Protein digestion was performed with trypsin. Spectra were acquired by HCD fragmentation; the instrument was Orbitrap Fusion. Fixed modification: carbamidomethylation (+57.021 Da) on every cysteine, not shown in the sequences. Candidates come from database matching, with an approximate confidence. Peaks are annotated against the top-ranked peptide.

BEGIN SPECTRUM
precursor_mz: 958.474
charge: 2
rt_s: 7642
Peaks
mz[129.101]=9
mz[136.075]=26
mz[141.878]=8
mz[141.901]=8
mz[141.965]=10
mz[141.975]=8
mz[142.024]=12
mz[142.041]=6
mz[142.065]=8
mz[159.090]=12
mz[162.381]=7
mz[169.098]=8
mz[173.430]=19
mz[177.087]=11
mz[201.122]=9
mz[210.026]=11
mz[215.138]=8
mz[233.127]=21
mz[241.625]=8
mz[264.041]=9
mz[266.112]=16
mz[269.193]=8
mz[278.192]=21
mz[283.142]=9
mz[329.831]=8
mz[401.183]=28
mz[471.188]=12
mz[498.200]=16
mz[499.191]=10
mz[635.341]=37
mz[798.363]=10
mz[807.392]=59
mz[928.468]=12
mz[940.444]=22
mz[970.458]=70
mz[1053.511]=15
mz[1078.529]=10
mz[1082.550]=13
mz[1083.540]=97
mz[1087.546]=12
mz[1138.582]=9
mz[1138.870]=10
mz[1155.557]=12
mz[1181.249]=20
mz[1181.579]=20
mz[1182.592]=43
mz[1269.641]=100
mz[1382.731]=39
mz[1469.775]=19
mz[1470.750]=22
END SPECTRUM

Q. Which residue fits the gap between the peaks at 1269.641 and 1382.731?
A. Subtraction gives 113.090, which matches the residue mass of leucine or isoleucine (L/I) (113.084).

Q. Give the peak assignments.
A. y(2) +PR[Label:13C(6)] at 278.192; y(5) +EEV at 635.341; y(7) +GD at 807.392; y(8) +Y at 970.458; y(9) +L at 1083.540; y(11) +SV at 1269.641; y(12) +I at 1382.731; b(3)-H2O at 266.112; b(9)-H2O at 928.468; internal SI at 201.122; Y immonium at 136.075

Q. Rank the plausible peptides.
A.
1. EGPYSISVLYGDEEVPR[Label:13C(6)] | near certain

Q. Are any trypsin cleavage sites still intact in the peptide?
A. None.